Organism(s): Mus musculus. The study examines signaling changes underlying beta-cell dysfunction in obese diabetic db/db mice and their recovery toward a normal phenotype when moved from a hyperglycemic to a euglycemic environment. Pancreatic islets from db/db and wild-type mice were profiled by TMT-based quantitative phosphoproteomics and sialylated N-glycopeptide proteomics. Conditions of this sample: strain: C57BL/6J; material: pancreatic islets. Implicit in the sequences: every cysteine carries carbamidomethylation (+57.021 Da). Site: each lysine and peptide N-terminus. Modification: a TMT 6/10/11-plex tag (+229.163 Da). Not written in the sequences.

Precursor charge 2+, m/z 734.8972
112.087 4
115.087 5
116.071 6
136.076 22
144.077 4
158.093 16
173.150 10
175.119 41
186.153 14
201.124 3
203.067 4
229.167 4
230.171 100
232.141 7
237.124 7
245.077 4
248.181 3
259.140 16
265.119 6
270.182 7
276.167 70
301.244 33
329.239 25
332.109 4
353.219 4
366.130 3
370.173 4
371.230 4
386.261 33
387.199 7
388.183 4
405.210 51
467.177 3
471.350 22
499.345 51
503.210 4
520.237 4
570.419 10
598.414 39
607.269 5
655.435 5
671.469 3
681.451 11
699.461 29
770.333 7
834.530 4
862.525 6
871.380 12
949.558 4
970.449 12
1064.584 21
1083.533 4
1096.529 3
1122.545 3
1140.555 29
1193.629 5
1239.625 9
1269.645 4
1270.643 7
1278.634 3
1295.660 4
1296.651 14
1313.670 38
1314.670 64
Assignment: VGLVTYSN[+0.9840]ETR
Confidence: almost certain, 99%
Mods: deamidation on N8 | Error: +1.8 ppm | Explained intensity: 78% | Bonds covered: 10 of 10 | Measured neutral mass: 1467.780 Da | Order not shown by the fragments: none
Explained peaks:
| m/z | ion |
|---|---|
| 112.087 | R-NH3 immonium |
| 136.076 | Y immonium |
| 158.093 | y1-NH3 |
| 175.119 | y1 |
| 201.124 | internal-VT |
| 203.067 | internal-SN[+0.9840] |
| 230.171 | whole tag |
| 237.124 | internal-TY-CO |
| 245.077 | internal-N[+0.9840]E |
| 259.140 | y2-NH3 |
| 265.119 | internal-TY |
| 270.182 | internal-GLV |
| 276.167 | y2 |
| 301.244 | a1 |
| 329.239 | b1 |
| 332.109 | internal-SN[+0.9840]E |
| 366.130 | internal-YSN[+0.9840] |
| 371.230 | internal-GLVT |
| 386.261 | b2 |
| 387.199 | y3-H2O |
| 388.183 | y3-NH3 |
| 405.210 | y3 |
| 467.177 | internal-TYSN[+0.9840] |
| 471.350 | a3 |
| 499.345 | b3 |
| 503.210 | y4-NH3 |
| 520.237 | y4 |
| 570.419 | a4 |
| 598.414 | b4 |
| 607.269 | y5 |
| 671.469 | a5 |
| 681.451 | b5-H2O |
| 699.461 | b5 |
| 770.333 | y6 |
| 834.530 | a6 |
| 862.525 | b6 |
| 871.380 | y7 |
| 949.558 | b7 |
| 970.449 | y8 |
| 1064.584 | b8 |
| 1083.533 | y9 |
| 1122.545 | y10-H2O |
| 1140.555 | y10 |
| 1193.629 | b9 |